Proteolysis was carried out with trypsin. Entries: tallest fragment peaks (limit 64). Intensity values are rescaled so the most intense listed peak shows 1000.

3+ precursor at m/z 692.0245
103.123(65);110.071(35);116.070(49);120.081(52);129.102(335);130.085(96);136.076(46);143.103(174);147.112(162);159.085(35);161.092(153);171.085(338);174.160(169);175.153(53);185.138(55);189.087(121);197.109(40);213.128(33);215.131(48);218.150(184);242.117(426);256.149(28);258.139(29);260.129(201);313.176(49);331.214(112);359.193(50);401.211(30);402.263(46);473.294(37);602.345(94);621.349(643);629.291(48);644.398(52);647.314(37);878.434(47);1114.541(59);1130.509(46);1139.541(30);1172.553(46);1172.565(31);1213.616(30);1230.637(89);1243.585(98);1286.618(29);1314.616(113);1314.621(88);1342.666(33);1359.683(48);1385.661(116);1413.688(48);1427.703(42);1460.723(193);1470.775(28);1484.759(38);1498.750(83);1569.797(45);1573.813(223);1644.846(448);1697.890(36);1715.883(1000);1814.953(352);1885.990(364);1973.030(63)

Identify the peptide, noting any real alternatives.
TSAVAALTEVREEDEAALAK (99%)

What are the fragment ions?
129.102 y1-H2O, 130.085 y1-NH3, 147.112 y1, 161.092 a2, 189.087 b2, 218.150 y2, 242.117 b3-H2O, 359.193 b4, 1114.541 y10-NH3, 1213.616 y11-NH3, 1230.637 y11, 1359.683 y12, 1460.723 y13, 1573.813 y14, 1644.846 y15, 1715.883 y16, 1814.953 y17, 1885.990 y18, 1973.030 y19